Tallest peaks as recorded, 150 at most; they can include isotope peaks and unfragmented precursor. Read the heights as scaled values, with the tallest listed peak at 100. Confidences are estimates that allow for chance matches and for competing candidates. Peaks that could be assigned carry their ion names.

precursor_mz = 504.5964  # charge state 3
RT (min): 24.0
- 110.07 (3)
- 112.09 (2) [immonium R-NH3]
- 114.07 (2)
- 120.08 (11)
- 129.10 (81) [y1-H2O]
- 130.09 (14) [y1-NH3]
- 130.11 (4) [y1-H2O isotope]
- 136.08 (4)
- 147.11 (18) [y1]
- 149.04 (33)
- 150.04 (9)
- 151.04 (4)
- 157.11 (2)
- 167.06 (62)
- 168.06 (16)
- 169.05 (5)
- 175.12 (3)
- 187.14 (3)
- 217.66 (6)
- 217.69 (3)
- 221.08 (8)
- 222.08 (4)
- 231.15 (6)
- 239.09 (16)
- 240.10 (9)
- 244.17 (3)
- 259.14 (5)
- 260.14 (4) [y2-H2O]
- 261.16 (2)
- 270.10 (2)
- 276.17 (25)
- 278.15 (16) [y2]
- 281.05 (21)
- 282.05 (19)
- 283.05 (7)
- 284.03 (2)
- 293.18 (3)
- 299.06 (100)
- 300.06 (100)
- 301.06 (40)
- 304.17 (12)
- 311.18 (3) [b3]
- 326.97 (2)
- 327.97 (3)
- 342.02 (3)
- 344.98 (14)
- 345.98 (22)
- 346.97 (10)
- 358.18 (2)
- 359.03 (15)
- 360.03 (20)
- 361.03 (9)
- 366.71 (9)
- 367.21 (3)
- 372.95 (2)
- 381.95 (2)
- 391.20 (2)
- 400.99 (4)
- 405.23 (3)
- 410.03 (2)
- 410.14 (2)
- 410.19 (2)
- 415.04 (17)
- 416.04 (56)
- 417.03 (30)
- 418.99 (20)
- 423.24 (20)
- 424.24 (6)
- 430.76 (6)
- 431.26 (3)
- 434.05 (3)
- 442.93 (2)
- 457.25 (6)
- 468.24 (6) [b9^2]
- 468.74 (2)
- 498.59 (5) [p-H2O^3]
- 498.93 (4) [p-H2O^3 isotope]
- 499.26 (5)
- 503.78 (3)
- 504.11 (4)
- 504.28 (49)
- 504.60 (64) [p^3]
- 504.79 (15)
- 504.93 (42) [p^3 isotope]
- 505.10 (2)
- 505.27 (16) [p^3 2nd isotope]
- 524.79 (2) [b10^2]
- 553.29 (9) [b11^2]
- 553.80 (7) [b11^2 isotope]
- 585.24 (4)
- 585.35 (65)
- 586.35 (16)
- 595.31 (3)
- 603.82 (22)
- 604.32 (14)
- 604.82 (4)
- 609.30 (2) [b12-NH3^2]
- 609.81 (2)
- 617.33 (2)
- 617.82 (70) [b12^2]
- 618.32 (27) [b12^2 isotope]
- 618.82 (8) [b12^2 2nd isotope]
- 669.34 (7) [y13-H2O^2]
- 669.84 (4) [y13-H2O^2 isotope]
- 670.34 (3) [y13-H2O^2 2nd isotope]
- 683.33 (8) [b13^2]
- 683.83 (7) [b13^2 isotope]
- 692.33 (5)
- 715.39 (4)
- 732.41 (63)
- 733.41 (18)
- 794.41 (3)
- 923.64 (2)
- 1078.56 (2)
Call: RGPPRNAGEIGEMK
How sure: strong, 90%
Mods: none
Formula: C62H106N22O20S
Share of listed intensity explained: 27%
Bonds covered: 6 of 13
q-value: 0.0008
Order not fixed by the main ion series: R1-P3, P4-E9

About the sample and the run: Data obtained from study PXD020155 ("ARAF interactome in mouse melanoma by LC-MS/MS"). Sample organism: Mus musculus. Conditions of this sample: strain: NRAS-mutated mouse melanoma cells; material: cultured melanoma cells; medium: HAM F-12 with 10% fetal bovine serum; extract: anti-ARAF immunoprecipitation, on-bead tryptic digest. The protein sample was treated with trypsin for digestion. These are HCD spectra acquired on Q Exactive HF-X.